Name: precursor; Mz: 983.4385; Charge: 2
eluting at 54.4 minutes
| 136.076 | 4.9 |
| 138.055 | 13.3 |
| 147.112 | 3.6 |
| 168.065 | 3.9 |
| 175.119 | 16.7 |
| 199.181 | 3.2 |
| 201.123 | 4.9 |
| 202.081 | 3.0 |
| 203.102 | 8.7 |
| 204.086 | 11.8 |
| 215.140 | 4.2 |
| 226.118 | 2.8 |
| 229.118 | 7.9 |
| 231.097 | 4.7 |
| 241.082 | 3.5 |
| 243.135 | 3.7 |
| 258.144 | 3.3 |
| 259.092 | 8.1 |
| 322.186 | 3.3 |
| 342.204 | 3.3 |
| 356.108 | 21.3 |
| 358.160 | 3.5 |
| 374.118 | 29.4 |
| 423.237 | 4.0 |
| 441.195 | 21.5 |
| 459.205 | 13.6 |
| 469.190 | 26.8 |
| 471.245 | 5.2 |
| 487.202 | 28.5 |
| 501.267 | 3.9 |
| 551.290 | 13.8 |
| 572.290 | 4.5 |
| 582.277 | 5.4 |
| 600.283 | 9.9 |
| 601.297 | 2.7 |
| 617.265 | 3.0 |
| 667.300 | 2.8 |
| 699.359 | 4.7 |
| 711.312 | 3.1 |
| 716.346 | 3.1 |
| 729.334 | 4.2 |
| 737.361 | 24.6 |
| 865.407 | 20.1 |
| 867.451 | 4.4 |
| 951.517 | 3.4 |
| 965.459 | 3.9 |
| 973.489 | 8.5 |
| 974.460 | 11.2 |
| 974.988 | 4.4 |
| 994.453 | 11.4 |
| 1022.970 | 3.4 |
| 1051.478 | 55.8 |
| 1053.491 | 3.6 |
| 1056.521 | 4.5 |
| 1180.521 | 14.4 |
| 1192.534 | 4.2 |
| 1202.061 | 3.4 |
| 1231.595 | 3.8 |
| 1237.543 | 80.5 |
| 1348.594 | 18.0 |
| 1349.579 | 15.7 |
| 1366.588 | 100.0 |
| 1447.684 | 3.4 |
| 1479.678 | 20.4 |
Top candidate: EEDLIEGEGEQGEQTFR [confident]
Elemental formula: C81H124N22O35; Calculated mass: 1964.8599 Da; Error: +1.3 ppm; Bonds covered: 14 of 16; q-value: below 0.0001; Measured neutral mass: 1964.862 Da; Order not shown by the fragments: G12-E13
Fragment ions:
mz,ion
175.119,y_1
201.123,internal DL-CO
215.140,internal IE-CO
229.118,internal DL
231.097,a_2
241.082,b_2-H2O
243.135,internal IE
259.092,b_2
322.186,y_2
342.204,internal DLI
356.108,b_3-H2O
358.160,internal EDL
374.118,b_3
423.237,y_3
459.205,a_4
469.190,b_4-H2O
471.245,internal EDLI
487.202,b_4
551.290,y_4
572.290,a_5
582.277,b_5-H2O
600.283,b_5
711.312,b_6-H2O
729.334,b_6
737.361,y_6
865.407,y_7
994.453,y_8
1051.478,y_9
1180.521,y_10
1237.543,y_11
1348.594,y_12-H2O
1349.579,y_12-NH3
1366.588,y_12
1479.678,y_13

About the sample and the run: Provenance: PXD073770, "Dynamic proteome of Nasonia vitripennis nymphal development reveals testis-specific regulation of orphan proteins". Derived from Nasonia vitripennis. Proteolysis was carried out with trypsin. The instrument used was Q Exactive HF.